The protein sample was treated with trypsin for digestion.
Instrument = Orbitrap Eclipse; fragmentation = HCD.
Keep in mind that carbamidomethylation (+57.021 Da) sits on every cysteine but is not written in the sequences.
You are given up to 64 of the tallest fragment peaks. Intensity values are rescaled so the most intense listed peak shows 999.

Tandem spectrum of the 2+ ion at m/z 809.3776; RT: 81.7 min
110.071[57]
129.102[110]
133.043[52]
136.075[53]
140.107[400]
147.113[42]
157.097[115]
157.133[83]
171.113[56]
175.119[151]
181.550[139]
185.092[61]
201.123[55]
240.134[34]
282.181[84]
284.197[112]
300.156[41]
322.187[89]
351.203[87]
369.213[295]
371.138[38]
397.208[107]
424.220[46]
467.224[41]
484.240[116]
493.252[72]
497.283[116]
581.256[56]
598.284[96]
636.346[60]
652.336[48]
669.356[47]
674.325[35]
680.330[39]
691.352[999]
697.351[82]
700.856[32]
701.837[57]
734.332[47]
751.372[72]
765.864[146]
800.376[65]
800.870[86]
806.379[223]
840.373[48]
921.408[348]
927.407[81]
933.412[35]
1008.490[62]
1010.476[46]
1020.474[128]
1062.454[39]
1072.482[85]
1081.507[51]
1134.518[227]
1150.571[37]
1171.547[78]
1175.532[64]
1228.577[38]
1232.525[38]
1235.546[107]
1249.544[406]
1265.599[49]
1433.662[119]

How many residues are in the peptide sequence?
Residue count: 14.

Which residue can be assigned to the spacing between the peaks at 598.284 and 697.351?
The peaks are 99.067 apart, matching valine (V) with residue mass 99.068.

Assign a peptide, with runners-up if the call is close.
SPK[Propionyl]DNVDDPTGNFR (90%)

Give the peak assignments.
y6: 691.352
y11: 1249.544
y8: 921.408
b3: 369.213
y10: 1134.518
y7: 806.379
y1: 175.119
y13(2+): 765.864
y9: 1020.474
y12: 1433.662
b4: 484.240
a2: 157.097
int(PK[Propionyl]D): 397.208
b5: 598.284
y2: 322.187
b3-18: 351.203
prec-17(2+): 800.870
int(PK[Propionyl]): 282.181
b6: 697.351
b8: 927.407
y4: 493.252
prec-18(2+): 800.376
b2: 185.092
b5-17: 581.256
a6: 669.356
int(K[Propionyl]D): 300.156
b6-17: 680.330
y11-17: 1232.525
y6-17: 674.325